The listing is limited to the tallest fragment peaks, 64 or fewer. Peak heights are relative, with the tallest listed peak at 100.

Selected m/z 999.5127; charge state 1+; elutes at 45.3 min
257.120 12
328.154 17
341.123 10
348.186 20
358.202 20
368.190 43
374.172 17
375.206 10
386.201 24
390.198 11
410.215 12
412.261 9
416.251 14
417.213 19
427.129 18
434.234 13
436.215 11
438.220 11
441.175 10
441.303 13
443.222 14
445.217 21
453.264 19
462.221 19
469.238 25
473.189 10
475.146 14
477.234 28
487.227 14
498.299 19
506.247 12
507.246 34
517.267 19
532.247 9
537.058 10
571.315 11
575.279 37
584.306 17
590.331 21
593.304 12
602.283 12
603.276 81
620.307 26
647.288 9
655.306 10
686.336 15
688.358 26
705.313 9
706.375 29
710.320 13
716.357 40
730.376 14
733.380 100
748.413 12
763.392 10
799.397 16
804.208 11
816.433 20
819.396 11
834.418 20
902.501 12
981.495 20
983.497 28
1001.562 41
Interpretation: AYLSANITF - 0.99
PTMs: none; Molecular formula: C47H70N10O14; Theoretical neutral mass: 998.5073 Da; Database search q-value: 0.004; From protein: Coagulation factor XIII A chain (F13A1, P00488); Protein positions: 552-560; Taxon: Homo sapiens; Observed mass: 998.505 Da; Stretches of unproven order: A1-L3, S4-A5
Explained peaks:
257.120 12 ?
328.154 17 ?
341.123 10 ?
348.186 20 b_3
358.202 20 ?
368.190 43 ?
374.172 17 ?
375.206 10 ?
386.201 24 internal-LSAN
390.198 11 ?
410.215 12 ?
412.261 9 ?
416.251 14 ?
417.213 19 b_4-H2O
427.129 18 ?
434.234 13 ?
436.215 11 ?
438.220 11 ?
441.175 10 ?
441.303 13 ?
443.222 14 ?
445.217 21 ?
453.264 19 ?
462.221 19 ?
469.238 25 ?
473.189 10 ?
475.146 14 ?
477.234 28 y_4-NH3
487.227 14 ?
498.299 19 ?
506.247 12 b_5
507.246 34 ?
517.267 19 ?
532.247 9 ?
537.058 10 ?
571.315 11 ?
575.279 37 ?
584.306 17 ?
590.331 21 ?
593.304 12 ?
602.283 12 b_6-H2O
603.276 81 b_6-NH3
620.307 26 b_6
647.288 9 ?
655.306 10 ?
686.336 15 ?
688.358 26 ?
705.313 9 ?
706.375 29 ?
710.320 13 ?
716.357 40 b_7-NH3
730.376 14 ?
733.380 100 b_7
748.413 12 ?
763.392 10 ?
799.397 16 ?
804.208 11 ?
816.433 20 b_8-H2O
819.396 11 ?
834.418 20 b_8
902.501 12 ?
981.495 20 p-H2O
983.497 28 ?
1001.562 41 ?

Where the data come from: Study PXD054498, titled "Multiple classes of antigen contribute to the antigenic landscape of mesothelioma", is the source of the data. The sample was obtained from Homo sapiens. Conditions of this sample: material: pleural effusion cells; clinical group: epithelioid malignant pleural mesothelioma; extract: HLA class I peptides (W6/32 immunoprecipitation). The experiment did not involve protease digestion of the sample. The instrument in this experiment was Bruker Daltonics timsTOF series.